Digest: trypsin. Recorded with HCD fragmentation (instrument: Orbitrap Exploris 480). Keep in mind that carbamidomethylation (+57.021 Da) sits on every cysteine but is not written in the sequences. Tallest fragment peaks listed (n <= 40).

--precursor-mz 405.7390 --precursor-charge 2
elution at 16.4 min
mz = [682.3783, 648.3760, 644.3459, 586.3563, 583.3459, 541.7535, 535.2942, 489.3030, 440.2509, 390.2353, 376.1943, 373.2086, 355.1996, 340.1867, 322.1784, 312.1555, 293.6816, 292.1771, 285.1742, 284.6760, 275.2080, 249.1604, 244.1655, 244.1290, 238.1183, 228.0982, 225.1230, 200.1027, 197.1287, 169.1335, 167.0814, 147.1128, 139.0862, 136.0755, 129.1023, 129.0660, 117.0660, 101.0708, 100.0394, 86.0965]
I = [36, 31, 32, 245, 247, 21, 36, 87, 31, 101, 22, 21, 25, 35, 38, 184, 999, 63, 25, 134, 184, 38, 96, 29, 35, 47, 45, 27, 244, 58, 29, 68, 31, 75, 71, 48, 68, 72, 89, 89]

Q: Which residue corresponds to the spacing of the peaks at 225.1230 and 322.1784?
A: Measured gap 97.0554 versus residue mass 97.0528: a match to proline (P).

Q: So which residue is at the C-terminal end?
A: Lysine, written K.

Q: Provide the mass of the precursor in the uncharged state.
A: Mass (neutral) 809.463 Da, computed as (m/z − 1.00728) × 2.

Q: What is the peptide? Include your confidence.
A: [Gln->pyro-Glu]-QLPVDKK, very strong

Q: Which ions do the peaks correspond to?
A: 86.0965 L/I immonium, 101.0708 Q immonium, 129.1023 y1-H2O, 147.1128 y1, 197.1287 a2, 225.1230 b2, 244.1290 DK internal, 275.2080 y2, 284.6760 y5-H2O++, 293.6816 y5++, 312.1555 PVD internal, 322.1784 b3, 373.2086 y3-NH3, 390.2353 y3, 440.2509 PVDK internal, 489.3030 y4, 586.3563 y5

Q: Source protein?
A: pre-rRNA 2'-O-ribose RNA methyltransferase FTSJ3 (Ftsj3, Q9DBE9), residues 707 to 713.

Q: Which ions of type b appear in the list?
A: b2 and b3.

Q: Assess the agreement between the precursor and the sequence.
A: Using the theoretical m/z of 405.7396, one obtains an error of -1.5 ppm.